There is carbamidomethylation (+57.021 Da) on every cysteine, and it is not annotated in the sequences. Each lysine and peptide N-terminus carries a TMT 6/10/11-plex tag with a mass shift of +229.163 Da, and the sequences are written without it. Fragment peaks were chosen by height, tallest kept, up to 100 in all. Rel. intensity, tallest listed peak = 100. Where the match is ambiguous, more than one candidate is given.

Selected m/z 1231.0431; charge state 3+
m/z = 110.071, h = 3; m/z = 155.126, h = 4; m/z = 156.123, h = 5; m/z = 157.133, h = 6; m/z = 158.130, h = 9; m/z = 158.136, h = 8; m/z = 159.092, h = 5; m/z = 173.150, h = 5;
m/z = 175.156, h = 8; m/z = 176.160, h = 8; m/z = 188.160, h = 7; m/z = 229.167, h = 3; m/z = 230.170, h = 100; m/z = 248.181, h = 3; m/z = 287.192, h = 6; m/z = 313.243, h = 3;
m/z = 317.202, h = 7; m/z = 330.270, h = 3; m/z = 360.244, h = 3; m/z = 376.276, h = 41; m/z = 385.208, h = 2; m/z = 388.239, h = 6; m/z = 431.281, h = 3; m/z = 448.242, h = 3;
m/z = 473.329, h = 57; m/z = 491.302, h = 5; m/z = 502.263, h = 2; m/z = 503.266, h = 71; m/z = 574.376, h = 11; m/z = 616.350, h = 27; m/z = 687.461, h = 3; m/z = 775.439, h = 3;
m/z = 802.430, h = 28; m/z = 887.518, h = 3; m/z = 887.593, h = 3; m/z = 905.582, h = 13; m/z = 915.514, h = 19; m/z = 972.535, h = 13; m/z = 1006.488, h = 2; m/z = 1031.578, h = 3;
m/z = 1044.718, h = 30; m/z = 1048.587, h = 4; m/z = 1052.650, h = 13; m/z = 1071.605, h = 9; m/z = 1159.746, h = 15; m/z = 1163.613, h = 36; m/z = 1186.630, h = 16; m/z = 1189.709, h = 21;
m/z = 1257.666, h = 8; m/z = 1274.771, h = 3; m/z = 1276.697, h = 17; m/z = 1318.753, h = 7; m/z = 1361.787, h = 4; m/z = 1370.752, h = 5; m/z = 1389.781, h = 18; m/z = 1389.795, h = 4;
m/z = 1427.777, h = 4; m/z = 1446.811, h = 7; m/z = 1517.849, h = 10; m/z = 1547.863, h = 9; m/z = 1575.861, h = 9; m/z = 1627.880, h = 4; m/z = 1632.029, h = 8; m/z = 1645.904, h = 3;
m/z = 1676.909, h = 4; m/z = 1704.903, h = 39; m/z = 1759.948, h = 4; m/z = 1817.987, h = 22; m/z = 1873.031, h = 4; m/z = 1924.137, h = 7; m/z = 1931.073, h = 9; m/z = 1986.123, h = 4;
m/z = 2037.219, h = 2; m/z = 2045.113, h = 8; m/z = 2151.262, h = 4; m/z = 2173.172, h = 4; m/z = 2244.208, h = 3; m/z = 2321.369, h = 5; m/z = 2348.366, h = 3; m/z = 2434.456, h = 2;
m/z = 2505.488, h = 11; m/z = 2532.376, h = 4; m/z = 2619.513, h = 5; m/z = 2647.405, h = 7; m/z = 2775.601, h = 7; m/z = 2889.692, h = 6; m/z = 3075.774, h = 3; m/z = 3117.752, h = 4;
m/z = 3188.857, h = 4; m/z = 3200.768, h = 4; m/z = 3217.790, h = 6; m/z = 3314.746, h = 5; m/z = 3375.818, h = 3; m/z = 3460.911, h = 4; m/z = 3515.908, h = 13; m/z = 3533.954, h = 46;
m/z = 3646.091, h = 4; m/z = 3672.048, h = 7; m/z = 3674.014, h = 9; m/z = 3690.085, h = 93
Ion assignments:
  376.276 y1
  473.329 y2
  574.376 y3
  687.461 y4
  1044.718 y5
  1159.746 y6
  1274.771 y7
  1632.029 y8
  1924.137 y10
  2037.219 y11
  2151.262 y12
  2321.369 y14
  2434.456 y15
  2505.488 y16
  2889.692 y20
  3075.774 y21
  3188.857 y22
  287.192 b1
  388.239 b2
  503.266 b3
  616.350 b4
  802.430 b5
  915.514 b6
  972.535 b7
  1071.605 b8
  1186.630 b9
  1257.666 b10
  1370.752 b11
  1427.777 b12
  2532.376 b19
  2647.405 b20
  3117.752 b22
  3200.768 b23-H2O
  360.244 a2
  887.518 a6
  385.208 internal LGVD
  159.092 Imm-W
  230.170 tag ion
Peptide: GTDLWLGVDALGLNIYEKDDKLTPK
Match confidence: firm, 99%
Formula: C158[13C]16H280N34[15N]4O48; Calculated mass: 3690.1055 Da; Matched intensity: 49%; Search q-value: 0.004; Species: Homo sapiens; Order taken from the database: Y16-E17

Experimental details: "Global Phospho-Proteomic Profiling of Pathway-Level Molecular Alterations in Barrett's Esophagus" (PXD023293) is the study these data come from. The analysed material came from Homo sapiens. Sample details: material: esophageal biopsy; multiplexed: Barrett's esophagus, paired adjacent normal and non-Barrett's control biopsies. The peptides result from digestion with trypsin. Spectrometer: Q Exactive HF-X. Multiply charged fragments may be listed at their singly charged m/z, since the data were charge-deconvoluted.